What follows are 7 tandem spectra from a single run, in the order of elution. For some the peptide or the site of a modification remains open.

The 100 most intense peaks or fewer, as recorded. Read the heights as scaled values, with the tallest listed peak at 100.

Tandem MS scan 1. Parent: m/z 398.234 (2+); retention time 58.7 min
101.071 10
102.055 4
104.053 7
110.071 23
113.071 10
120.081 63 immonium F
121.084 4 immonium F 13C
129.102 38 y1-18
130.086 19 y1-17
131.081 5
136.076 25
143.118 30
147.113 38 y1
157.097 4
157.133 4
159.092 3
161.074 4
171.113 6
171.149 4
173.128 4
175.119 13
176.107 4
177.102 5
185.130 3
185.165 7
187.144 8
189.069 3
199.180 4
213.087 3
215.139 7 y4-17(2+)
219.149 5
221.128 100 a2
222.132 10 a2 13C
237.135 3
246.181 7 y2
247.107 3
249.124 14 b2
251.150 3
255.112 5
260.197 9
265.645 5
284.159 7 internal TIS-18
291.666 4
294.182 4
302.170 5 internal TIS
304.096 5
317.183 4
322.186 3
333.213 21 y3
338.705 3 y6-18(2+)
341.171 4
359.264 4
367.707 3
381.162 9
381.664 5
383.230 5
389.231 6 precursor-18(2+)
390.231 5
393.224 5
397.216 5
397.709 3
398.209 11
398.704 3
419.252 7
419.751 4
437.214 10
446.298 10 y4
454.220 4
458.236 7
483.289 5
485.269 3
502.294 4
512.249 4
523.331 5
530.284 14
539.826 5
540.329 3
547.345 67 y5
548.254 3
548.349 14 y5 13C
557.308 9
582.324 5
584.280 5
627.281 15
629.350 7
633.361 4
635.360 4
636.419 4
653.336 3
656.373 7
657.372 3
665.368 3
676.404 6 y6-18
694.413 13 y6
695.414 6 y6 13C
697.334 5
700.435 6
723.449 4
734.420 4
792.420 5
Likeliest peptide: TFTISVK
P(correct): 0.95
Other candidates: none in contention
Theoretical neutral mass: 794.4538 Da
Observed mass: 794.453 Da
Likely interfering peptide: VGMDYVHAFR (3+), giving 157.10 b2, 175.12 y1, 322.19 y2, 393.22 y3, 530.28 y4, 629.35 y5, 792.42 y6

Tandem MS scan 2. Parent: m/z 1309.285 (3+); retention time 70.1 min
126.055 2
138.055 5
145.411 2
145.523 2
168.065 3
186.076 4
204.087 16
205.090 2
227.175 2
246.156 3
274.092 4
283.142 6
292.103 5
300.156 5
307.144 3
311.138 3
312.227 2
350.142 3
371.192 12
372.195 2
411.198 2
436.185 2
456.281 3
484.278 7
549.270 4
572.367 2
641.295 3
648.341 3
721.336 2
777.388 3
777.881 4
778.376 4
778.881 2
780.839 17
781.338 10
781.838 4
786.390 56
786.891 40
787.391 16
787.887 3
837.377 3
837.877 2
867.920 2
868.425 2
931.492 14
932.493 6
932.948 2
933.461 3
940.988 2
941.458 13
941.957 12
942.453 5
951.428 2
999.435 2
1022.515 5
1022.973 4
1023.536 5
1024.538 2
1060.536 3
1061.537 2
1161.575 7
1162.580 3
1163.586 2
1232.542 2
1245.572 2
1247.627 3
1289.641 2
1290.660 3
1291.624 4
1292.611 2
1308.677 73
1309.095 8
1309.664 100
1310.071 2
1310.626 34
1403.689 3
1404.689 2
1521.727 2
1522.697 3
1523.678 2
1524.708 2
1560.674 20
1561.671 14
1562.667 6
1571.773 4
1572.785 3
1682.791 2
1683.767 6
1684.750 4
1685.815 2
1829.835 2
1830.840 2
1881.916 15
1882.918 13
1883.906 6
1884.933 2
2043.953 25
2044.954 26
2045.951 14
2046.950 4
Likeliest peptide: no confident match
Observed mass: 3924.833 Da

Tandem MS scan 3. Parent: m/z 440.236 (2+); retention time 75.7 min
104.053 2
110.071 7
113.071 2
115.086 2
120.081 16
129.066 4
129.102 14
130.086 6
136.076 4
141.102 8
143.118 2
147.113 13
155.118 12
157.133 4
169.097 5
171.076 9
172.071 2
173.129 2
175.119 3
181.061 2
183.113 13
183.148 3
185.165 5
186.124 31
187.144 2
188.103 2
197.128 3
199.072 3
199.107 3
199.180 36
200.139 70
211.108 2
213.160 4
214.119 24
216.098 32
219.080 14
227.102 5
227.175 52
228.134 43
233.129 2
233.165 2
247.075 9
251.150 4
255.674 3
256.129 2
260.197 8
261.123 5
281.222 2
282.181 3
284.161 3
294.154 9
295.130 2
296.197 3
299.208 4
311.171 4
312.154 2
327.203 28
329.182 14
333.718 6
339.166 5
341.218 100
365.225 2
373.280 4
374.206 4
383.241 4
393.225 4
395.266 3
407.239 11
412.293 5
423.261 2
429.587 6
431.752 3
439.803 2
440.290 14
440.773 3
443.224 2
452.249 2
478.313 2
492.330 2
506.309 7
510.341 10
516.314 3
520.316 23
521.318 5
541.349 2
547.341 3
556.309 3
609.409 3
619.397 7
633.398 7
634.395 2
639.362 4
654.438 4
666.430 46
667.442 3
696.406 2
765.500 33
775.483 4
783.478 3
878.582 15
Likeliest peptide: unassigned
Observed mass: 878.457 Da
Part of the spectrum fits: NITNLVGVHLLK (3+), giving 147.11 y1, 228.13 b2, 260.20 y2, 329.18 b3, 373.28 y3, 443.22 b4, 510.34 y4, 556.31 b5, 609.41 y5, 666.43 y6, 765.50 y7, 878.58 y8

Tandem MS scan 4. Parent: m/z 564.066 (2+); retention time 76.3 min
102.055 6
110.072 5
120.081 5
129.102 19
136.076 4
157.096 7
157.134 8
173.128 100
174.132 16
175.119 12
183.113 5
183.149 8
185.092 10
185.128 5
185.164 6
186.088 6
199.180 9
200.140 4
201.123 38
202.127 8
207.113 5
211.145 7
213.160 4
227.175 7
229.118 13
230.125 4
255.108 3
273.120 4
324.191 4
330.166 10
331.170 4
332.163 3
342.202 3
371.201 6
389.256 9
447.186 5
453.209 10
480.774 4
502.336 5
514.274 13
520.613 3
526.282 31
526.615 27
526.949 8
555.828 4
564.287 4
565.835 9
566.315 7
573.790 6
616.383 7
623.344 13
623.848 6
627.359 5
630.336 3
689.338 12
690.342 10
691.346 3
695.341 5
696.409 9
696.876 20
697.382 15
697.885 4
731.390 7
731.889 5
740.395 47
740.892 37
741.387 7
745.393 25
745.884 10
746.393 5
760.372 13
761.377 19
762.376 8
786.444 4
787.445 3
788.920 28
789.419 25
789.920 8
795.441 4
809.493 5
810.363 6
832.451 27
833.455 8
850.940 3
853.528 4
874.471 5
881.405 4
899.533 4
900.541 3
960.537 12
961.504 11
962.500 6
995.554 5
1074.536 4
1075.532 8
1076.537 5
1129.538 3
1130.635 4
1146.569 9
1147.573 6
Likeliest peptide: no confident match
Observed mass: 1126.117 Da
Part of the spectrum fits: SLEVIANSLAGFNHSK (3+), giving 201.12 b2, 330.17 b3, 371.20 y3, 689.34 y6, 760.37 y7, 1074.54 y10

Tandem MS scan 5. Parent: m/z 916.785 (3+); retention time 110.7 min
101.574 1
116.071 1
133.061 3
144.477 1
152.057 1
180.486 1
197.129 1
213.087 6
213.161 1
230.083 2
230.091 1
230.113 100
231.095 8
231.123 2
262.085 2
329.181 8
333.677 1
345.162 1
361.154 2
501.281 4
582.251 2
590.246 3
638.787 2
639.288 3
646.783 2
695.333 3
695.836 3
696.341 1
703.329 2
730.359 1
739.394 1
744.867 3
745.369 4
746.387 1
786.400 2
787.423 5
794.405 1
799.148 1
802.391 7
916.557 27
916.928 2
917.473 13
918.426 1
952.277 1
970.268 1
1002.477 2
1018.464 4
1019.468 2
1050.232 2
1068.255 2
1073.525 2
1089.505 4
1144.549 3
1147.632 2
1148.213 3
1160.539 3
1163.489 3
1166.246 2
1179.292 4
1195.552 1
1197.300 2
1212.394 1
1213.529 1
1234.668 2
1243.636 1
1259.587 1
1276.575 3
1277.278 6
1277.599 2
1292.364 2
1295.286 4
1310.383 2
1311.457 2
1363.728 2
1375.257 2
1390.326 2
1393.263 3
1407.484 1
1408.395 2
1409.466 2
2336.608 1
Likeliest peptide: not identified
Observed mass: 2747.333 Da
Part of the spectrum fits: NM(ox)VTGAAQMDGAIIVVAATDGPM(ox)PQTR (3+), giving 262.09 b2, 361.15 b3, 501.28 y4, 745.37 y6, 802.39 y7, 1018.46 y9, 1089.51 y10, 1160.54 y11, 1163.49 b12

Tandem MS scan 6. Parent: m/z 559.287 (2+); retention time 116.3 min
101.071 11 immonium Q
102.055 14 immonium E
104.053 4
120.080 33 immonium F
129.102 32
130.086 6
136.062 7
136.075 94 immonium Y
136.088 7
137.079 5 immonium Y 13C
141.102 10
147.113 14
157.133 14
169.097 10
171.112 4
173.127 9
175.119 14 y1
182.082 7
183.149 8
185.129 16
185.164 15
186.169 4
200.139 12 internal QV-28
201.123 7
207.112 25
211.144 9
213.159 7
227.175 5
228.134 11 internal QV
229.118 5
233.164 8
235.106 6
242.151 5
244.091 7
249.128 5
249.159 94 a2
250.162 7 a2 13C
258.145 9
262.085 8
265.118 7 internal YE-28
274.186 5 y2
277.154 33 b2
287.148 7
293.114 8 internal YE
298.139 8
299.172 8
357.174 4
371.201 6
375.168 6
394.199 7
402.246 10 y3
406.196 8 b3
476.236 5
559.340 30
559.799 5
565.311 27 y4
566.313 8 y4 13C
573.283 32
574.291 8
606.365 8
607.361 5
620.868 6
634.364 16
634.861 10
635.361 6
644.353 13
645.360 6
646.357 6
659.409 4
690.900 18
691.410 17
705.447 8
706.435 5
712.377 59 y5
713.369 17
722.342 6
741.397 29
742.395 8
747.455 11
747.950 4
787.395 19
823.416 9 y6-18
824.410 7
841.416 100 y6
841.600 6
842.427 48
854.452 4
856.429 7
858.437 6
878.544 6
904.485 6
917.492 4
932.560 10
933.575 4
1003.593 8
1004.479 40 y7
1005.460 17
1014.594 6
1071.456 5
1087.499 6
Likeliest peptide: LYEFYQVR
P(correct): 0.98
Other candidates: none in contention
Theoretical neutral mass: 1116.5604 Da
Observed mass: 1116.559 Da

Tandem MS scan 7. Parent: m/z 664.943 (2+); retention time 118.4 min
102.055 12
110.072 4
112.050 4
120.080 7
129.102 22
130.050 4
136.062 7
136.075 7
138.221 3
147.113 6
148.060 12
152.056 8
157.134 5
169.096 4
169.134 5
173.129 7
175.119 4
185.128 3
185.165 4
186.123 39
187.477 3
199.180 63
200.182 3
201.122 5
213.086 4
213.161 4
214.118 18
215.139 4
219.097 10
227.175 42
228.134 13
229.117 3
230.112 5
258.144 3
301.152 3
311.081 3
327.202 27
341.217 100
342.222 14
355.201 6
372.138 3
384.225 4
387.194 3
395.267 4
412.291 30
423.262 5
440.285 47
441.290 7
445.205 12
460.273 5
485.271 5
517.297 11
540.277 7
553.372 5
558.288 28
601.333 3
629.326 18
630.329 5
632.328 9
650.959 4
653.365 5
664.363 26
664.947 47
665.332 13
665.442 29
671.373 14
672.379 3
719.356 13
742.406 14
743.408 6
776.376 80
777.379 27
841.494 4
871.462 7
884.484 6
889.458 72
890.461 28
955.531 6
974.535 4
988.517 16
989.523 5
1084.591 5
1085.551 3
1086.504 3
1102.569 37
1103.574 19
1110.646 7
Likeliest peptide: unassigned
Observed mass: 1327.871 Da
Part of the spectrum fits: IINVLGSDGKLAE (2+), giving 148.06 y1, 219.10 y2, 227.18 b2, 341.22 b3, 440.29 b4, 460.27 y4, 517.30 y5, 553.37 b5, 632.33 y6, 719.36 y7, 776.38 y8, 889.46 y9, 1102.57 y11, 1110.65 b11

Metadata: Proteolysis: trypsin. These are HCD spectra acquired on Orbitrap Exploris 480.